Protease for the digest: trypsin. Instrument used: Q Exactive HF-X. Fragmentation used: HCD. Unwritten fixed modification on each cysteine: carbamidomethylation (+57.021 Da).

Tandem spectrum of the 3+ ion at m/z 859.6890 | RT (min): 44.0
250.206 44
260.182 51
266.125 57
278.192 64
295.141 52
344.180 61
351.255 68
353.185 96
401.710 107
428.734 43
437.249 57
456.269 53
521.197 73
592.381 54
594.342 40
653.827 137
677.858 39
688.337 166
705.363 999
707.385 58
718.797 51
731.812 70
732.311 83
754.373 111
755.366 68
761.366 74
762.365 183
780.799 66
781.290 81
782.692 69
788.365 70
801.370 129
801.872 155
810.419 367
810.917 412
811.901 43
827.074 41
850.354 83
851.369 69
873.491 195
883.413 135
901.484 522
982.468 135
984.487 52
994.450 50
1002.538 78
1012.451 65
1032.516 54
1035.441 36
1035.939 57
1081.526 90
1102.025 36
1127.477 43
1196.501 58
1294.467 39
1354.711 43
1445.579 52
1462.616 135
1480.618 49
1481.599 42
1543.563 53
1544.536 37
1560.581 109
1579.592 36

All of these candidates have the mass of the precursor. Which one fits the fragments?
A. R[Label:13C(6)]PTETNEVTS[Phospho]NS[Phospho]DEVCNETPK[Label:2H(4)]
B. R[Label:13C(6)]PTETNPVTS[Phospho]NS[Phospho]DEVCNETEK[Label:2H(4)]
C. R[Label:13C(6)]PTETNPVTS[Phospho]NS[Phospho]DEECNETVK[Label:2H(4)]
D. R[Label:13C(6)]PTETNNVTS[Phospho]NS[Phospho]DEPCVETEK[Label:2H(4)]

C - R[Label:13C(6)]PTETNPVTS[Phospho]NS[Phospho]DEECNETVK[Label:2H(4)].

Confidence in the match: good
Peaks accounted for: 705.363 -> b6; 901.484 -> b8; 873.491 -> a8; 688.337 -> b6-NH3; 883.413 -> y7; 754.373 -> y6; 401.710 -> b7^2; 353.185 -> b6^2; 1002.538 -> b9; 351.255 -> y3; 1012.451 -> y8; 344.180 -> b6-H2O^2; 1196.501 -> y10-H3PO4; 260.182 -> b2; 994.450 -> y8-H2O; 250.206 -> y2; 1127.477 -> y9; 594.342 -> y5; 1294.467 -> y10